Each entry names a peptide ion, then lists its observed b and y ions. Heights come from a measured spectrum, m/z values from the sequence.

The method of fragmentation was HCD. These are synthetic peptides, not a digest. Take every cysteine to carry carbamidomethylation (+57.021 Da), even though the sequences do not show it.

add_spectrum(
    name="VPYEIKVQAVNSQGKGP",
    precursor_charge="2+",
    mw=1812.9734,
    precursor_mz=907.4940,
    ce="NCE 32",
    peakList=[(173.0921, 20, "y_2"), (197.1284, 47, "b_2"), (301.1870, 41, "y_3"), (358.2085, 42, "y_4"), (360.1918, 11, "b_3"), (489.2344, 100, "b_4"), (573.2991, 21, "y_6"), (602.3184, 54, "b_5"), (606.8384, 9, "y_12^2"), (687.3420, 42, "y_7"), (730.4134, 46, "b_6"), (786.4105, 17, "y_8"), (809.4334, 10, "y_15^2"), (821.4516, 21, "b_15^2"), (829.4818, 38, "b_7"), (849.9623, 50, "b_16^2"), (857.4476, 30, "y_9"), (857.9598, 53, "y_16^2"), (957.5404, 28, "b_8"), (985.5061, 25, "y_10"), (1028.5775, 36, "b_9"), (1084.5746, 44, "y_11"), (1127.6459, 31, "b_10"), (1212.6696, 52, "y_12"), (1241.6888, 13, "b_11"), (1325.7535, 16, "y_13"), (1456.7794, 11, "b_13"), (1617.8595, 11, "y_15")]
)

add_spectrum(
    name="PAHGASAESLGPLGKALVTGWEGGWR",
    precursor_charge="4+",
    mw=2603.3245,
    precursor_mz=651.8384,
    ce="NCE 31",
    peakList=[(169.0972, 34, "b_2"), (175.1190, 38, "y_1"), (261.1270, 6, "b_6^2"), (306.1561, 8, "b_3"), (363.1775, 6, "b_4"), (395.6852, 21, "y_6^2"), (404.6828, 16, "b_9^2"), (418.2197, 9, "y_3"), (434.2146, 14, "b_5"), (475.2412, 100, "y_4"), (521.2466, 11, "b_6"), (592.2838, 15, "b_7"), (604.2838, 66, "y_5"), (680.3621, 8, "y_12^2"), (687.3622, 6, "b_15^2"), (721.3264, 21, "b_8"), (722.8808, 20, "b_16^2"), (765.4148, 7, "y_14^2"), (779.4229, 17, "b_17^2"), (790.3631, 41, "y_6"), (808.3584, 28, "b_9"), (813.9412, 18, "y_15^2"), (842.4519, 26, "y_16^2"), (847.3846, 34, "y_7"), (921.4424, 18, "b_10"), (948.4323, 38, "y_8"), (978.4639, 16, "b_11"), (1047.5006, 16, "y_9"), (1160.5847, 9, "y_10"), (1231.6218, 13, "y_11")]
)

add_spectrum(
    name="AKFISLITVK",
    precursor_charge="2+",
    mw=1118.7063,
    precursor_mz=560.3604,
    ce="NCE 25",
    peakList=[(147.1128, 5, "y_1"), (200.1394, 54, "b_2"), (246.1812, 2, "y_2"), (347.2078, 14, "b_3"), (347.2289, 6, "y_3"), (437.7735, 1, "b_8^2"), (460.2918, 6, "b_4"), (460.7944, 1, "y_8^2"), (524.8419, 16, "y_9^2"), (547.3239, 2, "b_5"), (573.3970, 5, "y_5"), (660.4291, 27, "y_6"), (773.5131, 34, "y_7"), (874.5397, 2, "b_8"), (920.5815, 100, "y_8"), (973.6081, 2, "b_9")]
)

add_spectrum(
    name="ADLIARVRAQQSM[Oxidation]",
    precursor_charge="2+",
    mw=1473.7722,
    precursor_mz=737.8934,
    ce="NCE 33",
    peakList=[(166.0532, 14, "y_1"), (187.0713, 4, "b_2"), (253.0853, 13, "y_2"), (300.1554, 33, "b_3"), (381.1439, 3, "y_3"), (413.2395, 7, "b_4"), (448.2773, 8, "b_8^2"), (483.7958, 4, "b_9^2"), (484.2766, 3, "b_5"), (531.7773, 1, "y_9^2"), (547.8251, 7, "b_10^2"), (588.3193, 1, "y_10^2"), (611.8544, 8, "b_11^2"), (640.3777, 8, "b_6"), (644.8613, 100, "y_11^2"), (655.3704, 15, "b_12^2"), (736.3406, 3, "y_6"), (739.4461, 2, "b_7"), (835.4091, 4, "y_7"), (895.5472, 3, "b_8")]
)

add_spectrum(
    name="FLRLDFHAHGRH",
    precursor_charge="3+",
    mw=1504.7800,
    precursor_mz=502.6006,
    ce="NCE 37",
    peakList=[(156.0768, 100, "y_1"), (185.1033, 3, "y_3^2"), (253.6328, 8, "y_4^2"), (261.1598, 2, "b_2"), (289.1513, 12, "y_5^2"), (312.1779, 1, "y_2"), (323.1896, 2, "b_5^2"), (357.6808, 4, "y_6^2"), (369.1993, 42, "y_3"), (417.2609, 5, "b_3"), (431.2150, 4, "y_7^2"), (465.2532, 7, "b_7^2"), (500.7718, 1, "b_8^2"), (506.2582, 31, "y_4"), (530.3449, 2, "b_4"), (545.2705, 1, "y_9^2"), (569.3013, 1, "b_9^2"), (577.2953, 32, "y_5"), (597.8120, 1, "b_10^2"), (645.3719, 72, "b_5"), (675.8625, 2, "b_11^2"), (714.3542, 3, "y_6"), (792.4403, 35, "b_6"), (861.4227, 1, "y_7"), (929.4992, 5, "b_7"), (1000.5363, 4, "b_8")]
)

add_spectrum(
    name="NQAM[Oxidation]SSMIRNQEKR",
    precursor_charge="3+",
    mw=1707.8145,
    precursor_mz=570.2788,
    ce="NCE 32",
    peakList=[(175.1190, 16, "y_1"), (243.1088, 25, "b_2"), (303.2139, 14, "y_2"), (314.1459, 8, "b_3"), (415.7332, 4, "y_6^2"), (432.2565, 2, "y_3"), (472.2752, 2, "y_7^2"), (537.7955, 4, "y_8^2"), (581.3115, 9, "y_9^2"), (624.8275, 32, "y_10^2"), (698.3452, 47, "y_11^2"), (733.8638, 100, "y_12^2"), (797.8931, 5, "y_13^2")]
)

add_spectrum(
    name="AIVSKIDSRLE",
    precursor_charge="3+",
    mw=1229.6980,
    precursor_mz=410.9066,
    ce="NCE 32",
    peakList=[(148.0604, 5, "y_1"), (185.1284, 15, "b_2"), (261.1445, 3, "y_2"), (430.7455, 24, "y_7^2"), (474.2614, 33, "y_8^2"), (504.2776, 69, "y_4"), (523.7957, 17, "y_9^2"), (619.3046, 74, "y_5"), (732.3887, 100, "y_6"), (860.4836, 20, "y_7"), (947.5156, 24, "y_8")]
)

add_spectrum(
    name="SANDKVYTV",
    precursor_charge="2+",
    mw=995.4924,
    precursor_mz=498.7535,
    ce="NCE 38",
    peakList=[(118.0863, 87, "y_1"), (159.0764, 98, "b_2"), (219.1339, 100, "y_2"), (273.1194, 14, "b_3"), (308.1585, 3, "b_6^2"), (382.1973, 5, "y_3"), (388.1463, 43, "b_4"), (440.2140, 25, "b_8^2"), (516.2413, 24, "b_5"), (609.3607, 8, "y_5"), (615.3097, 74, "b_6"), (724.3876, 9, "y_6"), (778.3730, 20, "b_7"), (838.4305, 7, "y_7"), (879.4207, 4, "b_8")]
)

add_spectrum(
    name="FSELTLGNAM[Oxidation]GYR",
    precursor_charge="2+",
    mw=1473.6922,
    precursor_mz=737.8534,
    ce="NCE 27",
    peakList=[(175.1190, 5, "y_1"), (235.1077, 14, "b_2"), (338.1823, 2, "y_2"), (364.1503, 33, "b_3"), (392.6740, 1, "y_7^2"), (395.2037, 14, "y_3"), (477.2344, 14, "b_4"), (499.7398, 3, "y_9^2"), (556.2819, 3, "y_10^2"), (578.2820, 11, "b_5"), (613.2762, 11, "y_5"), (620.8032, 2, "y_11^2"), (664.3192, 2, "y_12^2"), (691.3661, 4, "b_6"), (727.3192, 17, "y_6"), (748.3876, 1, "b_7"), (784.3406, 100, "y_7"), (862.4305, 1, "b_8"), (897.4247, 50, "y_8"), (933.4677, 1, "b_9"), (998.4724, 62, "y_9"), (1080.5031, 1, "b_10"), (1111.5564, 17, "y_10"), (1240.5990, 5, "y_11"), (1300.5878, 1, "b_12"), (1327.6311, 2, "y_12")]
)

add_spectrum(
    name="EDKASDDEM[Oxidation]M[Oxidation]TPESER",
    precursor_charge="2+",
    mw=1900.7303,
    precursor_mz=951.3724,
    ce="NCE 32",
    peakList=[(175.1190, 34, "y_1"), (391.1936, 38, "y_3"), (444.2089, 51, "b_4"), (531.2409, 12, "b_5"), (617.2889, 100, "y_5"), (646.2679, 18, "b_6"), (718.3366, 40, "y_6"), (761.2948, 26, "b_7"), (829.3376, 25, "y_14^2"), (865.3720, 15, "y_7"), (886.8511, 19, "y_15^2"), (1256.4769, 16, "y_10"), (1529.5730, 17, "y_13")]
)

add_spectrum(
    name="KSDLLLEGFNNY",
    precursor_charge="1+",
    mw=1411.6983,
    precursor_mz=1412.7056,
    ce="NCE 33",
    peakList=[(331.1612, 20, "b_3"), (410.1670, 11, "y_3"), (444.2453, 33, "b_4"), (557.2354, 14, "y_4"), (557.3293, 94, "b_5"), (670.4134, 96, "b_6"), (799.4560, 100, "b_7"), (856.4775, 33, "b_8"), (1003.5459, 62, "b_9"), (1082.5516, 12, "y_9"), (1117.5887, 26, "b_10"), (1231.6317, 30, "b_11")]
)